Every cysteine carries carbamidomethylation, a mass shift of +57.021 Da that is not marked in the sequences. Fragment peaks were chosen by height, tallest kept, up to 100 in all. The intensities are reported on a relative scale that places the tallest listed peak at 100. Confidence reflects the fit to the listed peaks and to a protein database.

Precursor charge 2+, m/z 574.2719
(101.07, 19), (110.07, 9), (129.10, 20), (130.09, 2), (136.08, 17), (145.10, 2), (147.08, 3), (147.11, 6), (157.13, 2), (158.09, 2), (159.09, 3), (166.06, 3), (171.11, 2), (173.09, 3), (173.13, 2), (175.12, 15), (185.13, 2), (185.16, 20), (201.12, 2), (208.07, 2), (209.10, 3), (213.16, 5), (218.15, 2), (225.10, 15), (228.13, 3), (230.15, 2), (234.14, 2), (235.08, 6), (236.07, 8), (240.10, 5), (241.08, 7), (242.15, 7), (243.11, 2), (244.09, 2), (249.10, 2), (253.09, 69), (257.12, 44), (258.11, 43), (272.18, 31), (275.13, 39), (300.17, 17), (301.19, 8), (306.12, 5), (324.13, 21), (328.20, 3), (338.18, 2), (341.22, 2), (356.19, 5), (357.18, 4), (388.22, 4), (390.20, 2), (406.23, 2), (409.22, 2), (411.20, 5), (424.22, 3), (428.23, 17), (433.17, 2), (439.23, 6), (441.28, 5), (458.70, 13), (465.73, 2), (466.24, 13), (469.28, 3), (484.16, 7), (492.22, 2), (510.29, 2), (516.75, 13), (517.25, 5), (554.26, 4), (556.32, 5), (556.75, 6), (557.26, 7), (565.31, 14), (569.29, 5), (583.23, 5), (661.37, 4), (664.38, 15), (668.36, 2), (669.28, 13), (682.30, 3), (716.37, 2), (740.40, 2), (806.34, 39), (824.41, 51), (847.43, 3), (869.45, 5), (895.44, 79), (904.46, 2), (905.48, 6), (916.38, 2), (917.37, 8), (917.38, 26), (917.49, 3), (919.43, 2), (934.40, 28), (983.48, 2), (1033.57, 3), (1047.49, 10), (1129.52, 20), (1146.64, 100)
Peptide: DHACVVGAYR, confident
PTMs: only the fixed ones
Mass error: +4.5 ppm
Backbone bonds with an ion: 9 of 9
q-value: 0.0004
Precursor neutral mass: 1146.529 Da
Residues whose order the peaks leave open: none
Peak annotations:
immonium H	110.07
immonium Y	136.08
y1-NH3	158.09
y1	175.12
a2	225.10
int VGA	228.13
b2-H2O	235.08
b2	253.09
b3-H2O	306.12
b3	324.13
y2	338.18
y3	409.22
y4	466.24
b4	484.16
y9++	516.75
y5	565.31
b5	583.23
y6	664.38
b6	682.30
y7	824.41
y8	895.44

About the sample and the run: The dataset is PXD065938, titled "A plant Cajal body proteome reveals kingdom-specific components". The sample derives from Nicotiana benthamiana. Sample conditions: material: leaf nuclear fractions and isolated Cajal bodies; extract: fluorescence-activated sorted nuclei and particles, crosslink reversed; method: label-free, Orbitrap Exploris 480, top20 HCD; pooled peak list. Enzyme: trypsin. Peaks come from MaxQuant's processed lists, in which most multiply charged fragments are given as 1+.